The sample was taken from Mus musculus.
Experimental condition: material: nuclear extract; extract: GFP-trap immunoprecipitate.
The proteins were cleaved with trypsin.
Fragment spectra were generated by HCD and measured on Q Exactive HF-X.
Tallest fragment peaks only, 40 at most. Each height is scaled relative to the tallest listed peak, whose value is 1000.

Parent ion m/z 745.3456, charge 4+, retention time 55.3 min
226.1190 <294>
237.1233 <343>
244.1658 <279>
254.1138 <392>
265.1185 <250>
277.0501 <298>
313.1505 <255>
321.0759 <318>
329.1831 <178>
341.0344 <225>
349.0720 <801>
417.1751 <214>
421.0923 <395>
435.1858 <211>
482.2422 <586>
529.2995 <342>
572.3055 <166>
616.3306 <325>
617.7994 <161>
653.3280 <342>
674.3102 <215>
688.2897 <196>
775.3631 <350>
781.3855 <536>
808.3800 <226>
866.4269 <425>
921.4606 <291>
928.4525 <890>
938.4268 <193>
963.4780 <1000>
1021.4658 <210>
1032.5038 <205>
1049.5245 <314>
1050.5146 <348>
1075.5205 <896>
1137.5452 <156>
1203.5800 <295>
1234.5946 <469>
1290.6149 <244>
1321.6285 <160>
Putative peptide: YTPQSPTYTPSSPSYSPSSPSYSPTSPK [very likely, 90%]
Precursor error: +0.9 ppm
Backbone bonds with an ion: 13 of 27
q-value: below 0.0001
Protein match: DNA-directed RNA polymerase II subunit RPB1 (Polr2a, P08775)
Position in protein: 1811-1838
Observed mass: 2977.353 Da
Residues the ladder does not order: Y1-T2, P3-P6, T9-Y15, S21-Y22, P24-S26, P27-K28
Ions assigned: y(9) 963.4780 | y(9)++ 482.2422 | y(12) 1234.5946 | y(8) 866.4269 | b(7) 775.3631 | y(10) 1050.5146 | a(2) 237.1233 | y(5) 529.2995 | y(6) 616.3306 | internal PQ 226.1190 | y(2) 244.1658 | internal PQS 313.1505 | b(2) 265.1185 | b(6) 674.3102 | internal SPSY 435.1858 | b(9)-H2O 1021.4658 | y(10)-H2O 1032.5038 | b(8) 938.4268 | y(12)++ 617.7994 | y(13) 1321.6285 | y(11) 1137.5452